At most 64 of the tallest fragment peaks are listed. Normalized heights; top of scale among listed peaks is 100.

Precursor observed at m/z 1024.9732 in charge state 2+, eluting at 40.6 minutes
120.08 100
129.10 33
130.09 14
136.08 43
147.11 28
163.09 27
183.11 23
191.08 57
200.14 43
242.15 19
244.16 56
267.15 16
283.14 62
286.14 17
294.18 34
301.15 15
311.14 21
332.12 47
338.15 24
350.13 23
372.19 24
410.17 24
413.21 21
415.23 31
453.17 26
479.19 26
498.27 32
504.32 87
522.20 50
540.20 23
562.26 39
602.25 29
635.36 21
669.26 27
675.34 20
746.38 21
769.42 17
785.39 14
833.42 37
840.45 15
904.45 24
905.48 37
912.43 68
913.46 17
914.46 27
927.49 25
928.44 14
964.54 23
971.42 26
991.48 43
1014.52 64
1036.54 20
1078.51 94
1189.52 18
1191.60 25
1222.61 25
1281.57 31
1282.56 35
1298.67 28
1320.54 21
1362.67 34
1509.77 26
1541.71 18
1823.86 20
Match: [+43.0058]-FFDSFGNLSSASAIM[+15.9949]GNPK [probable, 90%]
PTMs: carbamylation on the N-terminus and oxidation on M15
Molecular formula: C90H133N23O30S
Theoretical neutral mass: 2047.9309 Da
Precursor mass error: +0.4 ppm
Bonds covered: 16 of 18
Observed mass: 2047.932 Da
Matched peaks:
mz,ion
120.08,immonium F
129.10,y1-H2O
130.09,y1-NH3
147.11,y1
163.09,a1
191.08,b1
244.16,y2
332.12,internal FDS-H2O
338.15,b2
350.13,internal FDS
372.19,internal GNLS
415.23,y4
453.17,b3
498.27,y5-CH4SO
522.20,b4-H2O
540.20,b4
562.26,y5
669.26,b5-H2O
675.34,y6
746.38,y7
833.42,y8
840.45,y9-CH4SO
904.45,y9
927.49,y10-CH4SO
971.42,b8
991.48,y10
1014.52,y11-CH4SO
1078.51,y11
1191.60,y12
1298.67,y14-CH4SO
1362.67,y14

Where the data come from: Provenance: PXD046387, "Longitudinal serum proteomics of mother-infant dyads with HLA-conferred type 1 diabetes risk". Taxon: Homo sapiens. Serum proteomes were profiled longitudinally in mother-infant dyads with HLA-conferred type 1 diabetes susceptibility, where infants were weaned to extensively hydrolyzed or regular infant formula. Maternal samples were taken in pregnancy, at delivery and postpartum, and infant samples from cord blood onward, to study feeding effects, dyad correlations and perinatal and age-related changes. Conditions of this sample: material: cord blood serum; clinical group: HLA-conferred type 1 diabetes risk; time: birth. Proteins were subjected to digestion with trypsin. The instrument in this experiment was Q Exactive HF; ions were fragmented by HCD.